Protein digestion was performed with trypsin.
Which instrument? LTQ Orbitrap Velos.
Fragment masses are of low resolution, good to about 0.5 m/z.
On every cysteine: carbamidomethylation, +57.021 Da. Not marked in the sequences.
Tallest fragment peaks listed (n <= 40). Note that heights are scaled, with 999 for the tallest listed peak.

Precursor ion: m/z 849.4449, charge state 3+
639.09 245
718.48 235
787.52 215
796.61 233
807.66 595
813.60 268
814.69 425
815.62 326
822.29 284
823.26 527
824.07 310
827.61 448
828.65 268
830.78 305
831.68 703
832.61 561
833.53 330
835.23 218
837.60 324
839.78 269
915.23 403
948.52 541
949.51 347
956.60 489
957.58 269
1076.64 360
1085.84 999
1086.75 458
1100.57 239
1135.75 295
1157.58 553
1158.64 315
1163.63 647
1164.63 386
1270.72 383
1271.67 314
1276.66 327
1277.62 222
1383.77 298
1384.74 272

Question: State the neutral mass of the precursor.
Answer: 2545.313 Da, obtained as 3 × (m/z − 1.00728).

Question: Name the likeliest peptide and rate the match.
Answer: SLLRDEIEGSGILSKDDIIDVMK - 0.99

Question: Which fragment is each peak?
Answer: y11++ (639.09), y6 (718.48), b7 (827.61), b7 iso1 (828.65), y7 (833.53), b17++ (915.23), y8 (948.52), y8 iso1 (949.51), b8 (956.60), b8 iso1 (957.58), y9 (1076.64), b20++ (1085.84), b10 (1100.57), b11 (1157.58), b11 iso1 (1158.64), y10 (1163.63), y10 iso1 (1164.63), b12 (1270.72), b12 iso1 (1271.67), y11 (1276.66), y11 iso1 (1277.62), b13 (1383.77), b13 iso1 (1384.74)

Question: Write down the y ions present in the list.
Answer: y6, y7, y8, y9, y10 and y11.

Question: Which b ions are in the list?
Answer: b7, b8, b10, b11, b12, b13, b17 and b20.

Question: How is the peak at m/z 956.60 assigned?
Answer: The peak at m/z 956.60 belongs to b8, i.e. the first 8 residues (SLLRDEIE), charge 1+.

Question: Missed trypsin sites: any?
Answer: n = 2; after R4 and K15.